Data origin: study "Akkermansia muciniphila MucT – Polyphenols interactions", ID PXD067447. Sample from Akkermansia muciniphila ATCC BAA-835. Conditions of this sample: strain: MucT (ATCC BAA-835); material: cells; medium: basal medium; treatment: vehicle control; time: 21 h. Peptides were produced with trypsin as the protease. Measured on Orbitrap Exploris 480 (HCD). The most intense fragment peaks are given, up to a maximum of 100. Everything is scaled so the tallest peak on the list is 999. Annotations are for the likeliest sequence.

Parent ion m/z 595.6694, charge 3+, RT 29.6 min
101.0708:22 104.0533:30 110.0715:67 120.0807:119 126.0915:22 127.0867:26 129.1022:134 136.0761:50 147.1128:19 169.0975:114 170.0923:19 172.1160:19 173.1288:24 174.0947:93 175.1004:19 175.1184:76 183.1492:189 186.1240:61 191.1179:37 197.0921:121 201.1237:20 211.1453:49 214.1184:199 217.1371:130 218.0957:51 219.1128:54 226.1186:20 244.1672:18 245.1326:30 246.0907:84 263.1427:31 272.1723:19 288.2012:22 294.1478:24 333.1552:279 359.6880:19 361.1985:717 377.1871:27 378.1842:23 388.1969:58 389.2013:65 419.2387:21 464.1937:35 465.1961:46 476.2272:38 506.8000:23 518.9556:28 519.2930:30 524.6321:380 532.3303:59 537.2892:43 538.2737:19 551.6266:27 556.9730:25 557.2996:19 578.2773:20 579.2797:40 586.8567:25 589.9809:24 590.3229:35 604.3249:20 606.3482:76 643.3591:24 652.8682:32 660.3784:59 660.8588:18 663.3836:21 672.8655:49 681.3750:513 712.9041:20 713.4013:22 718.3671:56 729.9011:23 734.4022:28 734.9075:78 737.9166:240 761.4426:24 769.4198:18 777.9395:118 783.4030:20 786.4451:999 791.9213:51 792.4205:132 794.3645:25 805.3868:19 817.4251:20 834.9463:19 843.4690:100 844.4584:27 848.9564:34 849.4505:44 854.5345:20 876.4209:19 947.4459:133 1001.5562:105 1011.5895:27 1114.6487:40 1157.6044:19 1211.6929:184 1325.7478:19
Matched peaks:
| m/z | ion |
|---|---|
| 175.1184 | y1 +R |
| 361.1985 | y2 +W |
| 476.2272 | y3 +D |
| 604.3249 | y4 +K |
| 718.3671 | y5 +N |
| 359.6880 | y5++ |
| 817.4251 | y6 +V |
| 1001.5562 | y8 +LA |
| 652.8682 | y10++ +FR |
| 681.3750 | y11++ +G |
| 737.9166 | y12++ +I |
| 786.4451 | y13++ +P |
| 524.6321 | y13+++ |
| 843.4690 | y14++ +N |
| 214.1184 | b2 +VN |
| 712.9041 | b13++ |
| 672.8655 | y11-NH3++ |
| 777.9395 | y13-NH3++ |
| 834.9463 | y14-NH3++ |
| 197.0921 | b2-NH3 |
| 294.1478 | b3-NH3 |
| 186.1240 | a2 |
| 183.1492 | internal-PI-CO |
| 211.1453 | internal-PI |
| 120.0807 | imm F |
| 713.4013 | b13++ isotope |
Interpretation: VNPIGFRLAVNKDWR (0.99)
Elemental formula: C82H129N25O20
Monoisotopic mass: 1783.9846 Da
Explained intensity: 56%
Bonds covered: 12 of 14
Order not fixed by the main ion series: F6-R7, L8-A9